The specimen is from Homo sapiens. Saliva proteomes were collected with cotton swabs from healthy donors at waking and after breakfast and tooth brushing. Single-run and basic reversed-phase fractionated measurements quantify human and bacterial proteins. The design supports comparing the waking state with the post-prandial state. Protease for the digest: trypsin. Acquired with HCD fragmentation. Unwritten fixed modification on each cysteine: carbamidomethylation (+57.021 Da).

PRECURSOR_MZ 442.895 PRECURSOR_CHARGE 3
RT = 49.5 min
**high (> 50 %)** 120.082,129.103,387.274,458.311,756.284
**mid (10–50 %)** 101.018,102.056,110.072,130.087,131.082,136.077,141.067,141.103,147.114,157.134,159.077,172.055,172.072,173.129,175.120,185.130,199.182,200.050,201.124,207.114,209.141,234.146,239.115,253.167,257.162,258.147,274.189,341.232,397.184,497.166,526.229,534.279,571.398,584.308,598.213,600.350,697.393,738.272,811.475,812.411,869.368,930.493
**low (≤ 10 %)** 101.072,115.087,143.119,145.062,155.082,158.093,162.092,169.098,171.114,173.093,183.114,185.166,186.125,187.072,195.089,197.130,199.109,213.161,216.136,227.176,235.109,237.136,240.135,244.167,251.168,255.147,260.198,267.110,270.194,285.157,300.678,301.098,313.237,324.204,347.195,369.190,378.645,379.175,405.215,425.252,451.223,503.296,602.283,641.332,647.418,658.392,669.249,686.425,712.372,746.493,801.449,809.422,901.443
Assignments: 175.12: y1+, 274.19: y2+, 387.27: y3+, 458.31: y4+, 571.40: y5+, 686.43: y6+, 801.45: y7+, 930.49: y8+, 534.28: y9++, 159.08: b2+, 397.18: b4+, 526.23: b5+, 756.28: b7+, 378.65: b7++, 869.37: b8+, 158.09: y1-NH3+, 257.16: y2-NH3+, 141.07: b2-H2O+, 379.18: b4-H2O+, 738.27: b7-H2O+, 131.08: a2+, 369.19: a4+, 497.17: HEN(+0.98)D internal, 102.06: imm E, 110.07: imm H
Plausible peptides:
- SATHEN(+0.98)DIALVR (99%)
Modified residues: deamidation on N6 | Theoretical neutral mass: 1325.6575 Da